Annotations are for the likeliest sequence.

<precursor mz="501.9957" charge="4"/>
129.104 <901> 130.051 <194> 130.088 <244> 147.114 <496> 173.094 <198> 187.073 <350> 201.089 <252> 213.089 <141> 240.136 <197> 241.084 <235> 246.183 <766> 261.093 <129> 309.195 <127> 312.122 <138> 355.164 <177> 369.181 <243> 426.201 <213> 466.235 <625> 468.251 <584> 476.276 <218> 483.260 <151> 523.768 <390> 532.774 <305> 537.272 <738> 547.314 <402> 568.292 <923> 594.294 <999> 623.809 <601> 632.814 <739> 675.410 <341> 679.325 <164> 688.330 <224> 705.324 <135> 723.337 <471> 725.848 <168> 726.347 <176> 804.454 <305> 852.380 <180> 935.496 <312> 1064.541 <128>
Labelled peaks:
y1 +K 147.114
y2 +V 246.183
y4 +TE 476.276
y5 +A 547.314
y6 +K 675.410
y7 +E 804.454
y8 +M 935.496
y8(2+) 468.251
y9 +E 1064.541
y9(2+) 532.774
y10(2+) +A 568.292
y11(2+) +E 632.814
y13(2+) +GE 725.848
y1-H2O 129.104
y1-NH3 130.088
y9-H2O(2+) 523.768
y11-H2O(2+) 623.809
y12-H2O(2+) 688.330
b2-H2O 241.084
b3-H2O 369.181
b4-H2O 466.235
b5-H2O 537.272
b6-H2O 594.294
b7-H2O 723.337
b8-H2O 852.380
int(AT) 173.094
int(GE) 187.073
int(EA) 201.089
int(EM) 261.093
int(PAGE) 355.164
y13(2+) isotope 726.347
ID: EEKPAGEEAEMEKATEVK - 99%
Formula: C83H137N21O34S
Calculated monoisotopic mass: 2003.9358 Da
Precursor mass error: +8.9 ppm
Cleavages seen: 11 of 17
Species: Homo sapiens
Observed mass: 2003.954 Da

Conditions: Sample from Homo sapiens. enzyme=trypsin. Fragmentation method: HCD.